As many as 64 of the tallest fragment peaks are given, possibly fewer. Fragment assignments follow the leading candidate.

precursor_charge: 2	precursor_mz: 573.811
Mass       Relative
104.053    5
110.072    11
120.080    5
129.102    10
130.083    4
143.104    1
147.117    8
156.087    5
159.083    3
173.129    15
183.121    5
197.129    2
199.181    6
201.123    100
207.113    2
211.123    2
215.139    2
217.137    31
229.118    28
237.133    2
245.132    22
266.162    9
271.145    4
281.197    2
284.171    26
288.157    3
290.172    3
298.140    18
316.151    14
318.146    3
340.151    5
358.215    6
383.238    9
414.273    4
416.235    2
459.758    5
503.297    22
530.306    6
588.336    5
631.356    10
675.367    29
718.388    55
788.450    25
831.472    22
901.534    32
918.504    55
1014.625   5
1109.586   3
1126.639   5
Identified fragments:
  284.171 y2 +HK
  383.238 y3 +V
  530.306 y4 +F
  631.356 y5 +T
  718.388 y6 +S
  831.472 y7 +L
  416.235 y7 2+
  918.504 y8 +S
  459.758 y8 2+
  229.118 b2 +DL
  316.151 b3 +S
  129.102 y1-H2O
  266.162 y2-H2O
  298.140 b3-H2O
  201.123 a2
  288.157 a3
  237.133 internal VH
  110.072 immonium H
  120.080 immonium F
Proposed peptide: DLSLSTFVHK (very strong, 99%)
PTMs: none; Formula: C52H83N13O16; Calculated monoisotopic mass: 1145.6081 Da; Bond coverage: 7 of 9; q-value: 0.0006; Observed mass: 1145.607 Da; Stretches of unproven order: D1-L2, H9-K10

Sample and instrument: Enzymatic digestion was performed using trypsin.